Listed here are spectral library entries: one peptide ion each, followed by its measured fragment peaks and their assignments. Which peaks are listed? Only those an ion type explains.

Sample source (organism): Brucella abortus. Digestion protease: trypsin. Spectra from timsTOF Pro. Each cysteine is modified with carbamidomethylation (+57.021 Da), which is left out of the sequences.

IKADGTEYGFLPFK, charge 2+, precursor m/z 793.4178
242.187	6	b2
276.172	1	y2-H2O
391.235	14	y3
428.248	5	b4
504.327	3	y4
542.286	1	y9-H2O++
589.791	1	b11-NH3++
708.422	1	y6
871.466	2	y7
878.419	2	b8
1082.526	1	b10
1158.575	2	y10
1195.598	2	b11
1196.607	2	b11 isotope
1344.647	7	y12
1472.744	11	y13
1585.829	100	parent
Confidence in the match: 99%

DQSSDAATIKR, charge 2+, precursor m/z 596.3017
313.119	17	b3-H2O
517.349	8	y4
530.273	12	y10-NH3++
538.785	11	y10++
539.285	12	y10++ isotope
659.427	25	y6
756.436	5	y7-H2O
774.452	12	y7
861.484	28	y8
948.508	31	y9
1191.598	100	parent
Confidence in the match: 99%

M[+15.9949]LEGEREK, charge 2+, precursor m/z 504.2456
233.135	4	a2
261.125	9	b2
326.172	2	b3-CH4SO
374.178	5	y6++
390.175	28	b3
421.722	4	y7-H2O++
430.735	4	y7++
618.322	27	y5
729.365	7	y6-H2O
732.333	2	b6
747.363	59	y6
860.433	5	y7
1007.487	100	parent
Confidence in the match: 98%

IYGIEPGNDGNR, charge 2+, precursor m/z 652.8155
243.135	2	internal IE
249.158	6	a2
277.155	9	b2
300.156	5	internal GIE
306.178	1	a3
334.177	28	b3
346.184	7	y3
419.266	10	a4
447.260	6	b4
463.221	23	internal YGIE
548.310	6	a5
575.255	2	y5
576.302	8	b5
632.272	6	y6
673.358	1	b6
729.328	100	y7
840.362	5	y8-H2O
858.367	32	y8
971.454	6	y9
1010.459	2	y10-H2O
1028.477	42	y10
1191.539	17	y11
Confidence in the match: 99%